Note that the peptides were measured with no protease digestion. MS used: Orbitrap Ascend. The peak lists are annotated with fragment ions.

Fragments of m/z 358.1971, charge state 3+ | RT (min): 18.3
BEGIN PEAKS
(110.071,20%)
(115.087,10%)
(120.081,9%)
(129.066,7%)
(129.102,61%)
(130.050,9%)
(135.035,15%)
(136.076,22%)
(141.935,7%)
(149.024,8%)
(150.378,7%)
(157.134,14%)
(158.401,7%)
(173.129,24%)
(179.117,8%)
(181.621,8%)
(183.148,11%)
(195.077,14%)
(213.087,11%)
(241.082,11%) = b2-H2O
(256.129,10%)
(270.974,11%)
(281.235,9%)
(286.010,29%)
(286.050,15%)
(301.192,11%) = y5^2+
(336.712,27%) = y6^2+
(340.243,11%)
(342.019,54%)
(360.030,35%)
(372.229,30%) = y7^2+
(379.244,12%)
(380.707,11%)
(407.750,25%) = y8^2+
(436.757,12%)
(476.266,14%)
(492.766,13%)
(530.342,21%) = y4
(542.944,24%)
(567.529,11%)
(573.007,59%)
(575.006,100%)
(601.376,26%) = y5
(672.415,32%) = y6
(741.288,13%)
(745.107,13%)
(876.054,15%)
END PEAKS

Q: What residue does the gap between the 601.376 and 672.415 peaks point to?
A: The separation is 71.039, consistent with alanine (A) at residue mass 71.037.

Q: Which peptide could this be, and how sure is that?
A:
1. EEAAAANKRL (prob. 98%)

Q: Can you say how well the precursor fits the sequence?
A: Referenced to the computed m/z of 358.1964, the error is +2.0 ppm.

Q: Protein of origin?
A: Chromosome-associated kinesin KIF4A (KIF4A, O95239), residues 705 to 714 (shared; other genes: 1).

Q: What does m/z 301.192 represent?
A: m/z 301.192 is assigned as y5^2+, that is, the last 5 residues (ANKRL), charge 2+.